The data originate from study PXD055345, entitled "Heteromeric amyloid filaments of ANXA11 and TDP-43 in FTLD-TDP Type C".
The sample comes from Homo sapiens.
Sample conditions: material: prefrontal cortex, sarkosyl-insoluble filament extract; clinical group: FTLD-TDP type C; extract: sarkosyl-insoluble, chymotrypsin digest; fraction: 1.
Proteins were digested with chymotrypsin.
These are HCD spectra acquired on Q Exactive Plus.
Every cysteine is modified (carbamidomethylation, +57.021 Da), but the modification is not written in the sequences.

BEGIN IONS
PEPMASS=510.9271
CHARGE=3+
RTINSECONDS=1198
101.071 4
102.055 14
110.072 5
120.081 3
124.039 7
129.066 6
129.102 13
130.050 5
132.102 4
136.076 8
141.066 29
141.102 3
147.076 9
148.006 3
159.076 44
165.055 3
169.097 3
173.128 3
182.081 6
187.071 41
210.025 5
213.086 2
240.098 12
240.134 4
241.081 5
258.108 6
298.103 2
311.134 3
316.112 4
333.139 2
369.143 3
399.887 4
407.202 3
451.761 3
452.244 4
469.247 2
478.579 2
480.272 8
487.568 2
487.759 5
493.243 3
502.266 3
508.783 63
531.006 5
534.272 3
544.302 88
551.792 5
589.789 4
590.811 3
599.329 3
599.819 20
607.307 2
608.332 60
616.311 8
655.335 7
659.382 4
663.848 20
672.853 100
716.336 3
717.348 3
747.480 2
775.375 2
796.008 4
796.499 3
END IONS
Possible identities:
#1 GEEQAGGSRGVRSGAL	secure
Formula: C60H103N23O24 | Calculated mass: 1529.7546 Da | Precursor mass error: +3.2 ppm | Explained intensity: 71% | Precursor neutral mass: 1529.759 Da | Residues the ladder does not order: G1-E2, S8-R9, G10-A15
Ion assignments: imm(Q) = 101.071 | imm(E) = 102.055 | internal AG = 129.066 | y(1) = 132.102 | a(2) = 159.076 | b(2) = 187.071 | internal EQ-H2O = 240.098 | internal EQ = 258.108 | b(3)-H2O = 298.103 | b(3) = 316.112 | y(9)++ = 451.761 | y(10)++ = 480.272 | y(11)++ = 508.783 | y(12)++ = 544.302 | y(13)-H2O++ = 599.329 | y(13)-NH3++ = 599.819 | y(13)++ = 608.332 | y(7) = 659.382 | y(14)-H2O++ = 663.848 | y(14)++ = 672.853